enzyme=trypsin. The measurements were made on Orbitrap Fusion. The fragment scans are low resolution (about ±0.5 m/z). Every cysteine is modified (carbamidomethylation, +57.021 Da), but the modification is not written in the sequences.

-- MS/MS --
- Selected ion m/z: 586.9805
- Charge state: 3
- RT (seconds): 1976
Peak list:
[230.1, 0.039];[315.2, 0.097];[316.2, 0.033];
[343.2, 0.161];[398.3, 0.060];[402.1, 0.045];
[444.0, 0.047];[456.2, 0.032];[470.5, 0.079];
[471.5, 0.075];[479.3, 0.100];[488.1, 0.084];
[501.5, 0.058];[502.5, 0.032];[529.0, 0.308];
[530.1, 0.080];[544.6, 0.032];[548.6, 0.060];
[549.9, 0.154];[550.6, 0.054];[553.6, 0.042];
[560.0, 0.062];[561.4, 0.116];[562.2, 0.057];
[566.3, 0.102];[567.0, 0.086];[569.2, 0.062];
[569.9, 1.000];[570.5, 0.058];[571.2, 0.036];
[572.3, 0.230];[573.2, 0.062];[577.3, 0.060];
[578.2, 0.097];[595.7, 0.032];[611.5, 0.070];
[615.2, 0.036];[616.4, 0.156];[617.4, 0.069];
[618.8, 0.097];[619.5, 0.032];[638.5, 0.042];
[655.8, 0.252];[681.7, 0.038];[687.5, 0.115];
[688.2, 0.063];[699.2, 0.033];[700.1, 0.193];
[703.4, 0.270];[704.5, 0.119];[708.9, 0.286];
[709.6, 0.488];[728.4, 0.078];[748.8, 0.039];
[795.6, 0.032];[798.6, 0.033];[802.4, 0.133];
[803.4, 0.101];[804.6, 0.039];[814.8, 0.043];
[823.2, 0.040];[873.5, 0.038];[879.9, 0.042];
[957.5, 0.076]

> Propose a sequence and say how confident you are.
GGDIPVVFTAVSDPVSAK
Certainty: confident

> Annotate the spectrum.
529.0 is b11 2+ | 708.9 is y14 2+ | 703.4 is y7 | 572.3 is b12 2+ | 700.1 is y14-H2O 2+ | 343.2 is b4 | 616.4 is y6 | 802.4 is y8 | 704.5 is y7 isotope | 561.4 is y11 2+ | 315.2 is a4 | 488.1 is y10 2+ | 957.5 is b10 | 617.4 is y6 isotope | 501.5 is y5 | 638.5 is b7 | 823.2 is y16 2+ | 230.1 is b3 | 873.5 is y9

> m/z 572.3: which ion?
m/z 572.3 represents b12 2+, namely the first 12 residues (GGDIPVVFTAVS), charge 2+.

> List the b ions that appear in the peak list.
b3, b4, b7, b10, b11 and b12.